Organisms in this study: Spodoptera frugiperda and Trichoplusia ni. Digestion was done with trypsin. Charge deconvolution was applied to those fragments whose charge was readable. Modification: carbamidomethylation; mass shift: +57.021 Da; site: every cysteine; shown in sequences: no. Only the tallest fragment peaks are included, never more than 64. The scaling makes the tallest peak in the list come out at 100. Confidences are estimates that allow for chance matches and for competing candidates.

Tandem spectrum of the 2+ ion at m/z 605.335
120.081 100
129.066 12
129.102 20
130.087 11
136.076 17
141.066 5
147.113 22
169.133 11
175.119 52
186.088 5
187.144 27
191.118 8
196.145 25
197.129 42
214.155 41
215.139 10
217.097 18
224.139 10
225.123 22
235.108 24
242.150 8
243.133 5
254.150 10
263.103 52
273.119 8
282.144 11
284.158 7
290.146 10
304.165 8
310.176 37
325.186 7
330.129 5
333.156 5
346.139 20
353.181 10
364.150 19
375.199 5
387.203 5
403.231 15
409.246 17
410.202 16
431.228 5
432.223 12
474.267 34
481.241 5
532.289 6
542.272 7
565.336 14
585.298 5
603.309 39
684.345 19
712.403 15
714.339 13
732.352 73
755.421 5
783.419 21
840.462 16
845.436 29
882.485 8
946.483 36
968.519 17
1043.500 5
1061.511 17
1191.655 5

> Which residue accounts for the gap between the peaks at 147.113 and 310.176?
gap=163.063; residue=tyrosine (Y); residue mass=163.063

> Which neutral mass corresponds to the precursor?
1208.655 Da [(m/z − 1.00728) × 2].

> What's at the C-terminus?
Lysine, K.

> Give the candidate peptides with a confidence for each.
1. QLGAGAFGVVYK [99%]

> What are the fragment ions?
y1 147.113 | y2 310.176 | y3 409.246 | y5 565.336 | y6 712.403 | y8 840.462 | y10 968.519 | b2 242.150 | y1-H2O 129.102 | y1-NH3 130.087 | b2-H2O 224.139 | b2-NH3 225.123 | b3-NH3 282.144 | b4-NH3 353.181 | b5-NH3 410.202 | b6-NH3 481.241 | b8-H2O 684.345 | b9-H2O 783.419 | b10-H2O 882.485 | a2 214.155 | internal GAG 186.088 | internal FGV 304.165 | internal GAFG 333.156 | internal FGVV 403.231 | imm(F) 120.081 | imm(Y) 136.076

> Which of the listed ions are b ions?
b2.